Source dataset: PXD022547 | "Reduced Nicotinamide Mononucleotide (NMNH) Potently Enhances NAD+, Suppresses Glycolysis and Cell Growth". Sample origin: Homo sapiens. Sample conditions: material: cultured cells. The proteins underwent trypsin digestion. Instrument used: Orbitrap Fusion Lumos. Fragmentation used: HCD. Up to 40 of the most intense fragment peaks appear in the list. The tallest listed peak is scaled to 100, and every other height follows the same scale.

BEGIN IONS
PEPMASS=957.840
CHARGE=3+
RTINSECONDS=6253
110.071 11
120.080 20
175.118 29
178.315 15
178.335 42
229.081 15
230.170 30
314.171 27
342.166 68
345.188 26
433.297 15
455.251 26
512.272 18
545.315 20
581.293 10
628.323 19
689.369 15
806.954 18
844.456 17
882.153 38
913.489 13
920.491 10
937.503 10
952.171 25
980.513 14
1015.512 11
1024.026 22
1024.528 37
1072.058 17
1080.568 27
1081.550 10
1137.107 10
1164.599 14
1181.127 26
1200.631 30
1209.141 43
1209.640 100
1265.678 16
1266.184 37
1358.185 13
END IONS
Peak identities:
ion	m/z
y1 +R	175.118
y5	689.369
y5++	345.188
y11++	628.323
y12++ +K[TMT6plex]	806.954
y15++ +SME	980.513
y16++ +S	1024.026
y17++ +L	1080.568
y18++ +I	1137.107
y20++ +GS	1209.141
y21++ +L	1265.678
b2 +[Acetyl]-AD	229.081
b3 +L	342.166
b4 +L	455.251
b5 +G	512.272
y16-NH3++	1015.512
y17-NH3++	1072.058
y20-NH3++	1200.631
b6-H2O	581.293
a3	314.171
p-NH3+++	952.171
tag ion	230.170
y16++ isotope	1024.528
y20++ isotope	1209.640
y21++ isotope	1266.184
Candidates:
1) [Acetyl]-ADLLGSILSSMEK[TMT6plex]PPSLGDQETRR (very high)
Modified residues: acetylation on the N-terminus and a TMT 6/10/11-plex tag on K13; Elemental formula: C119[13C]4H208N33[15N]O42S; Explained intensity: 71%; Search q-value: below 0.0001; Source protein: Sperm-associated antigen 7 (SPAG7, O75391); Organism: Homo sapiens; Residues whose order the peaks leave open: A1-D2, S10-E12, P14-D19, Q20-R23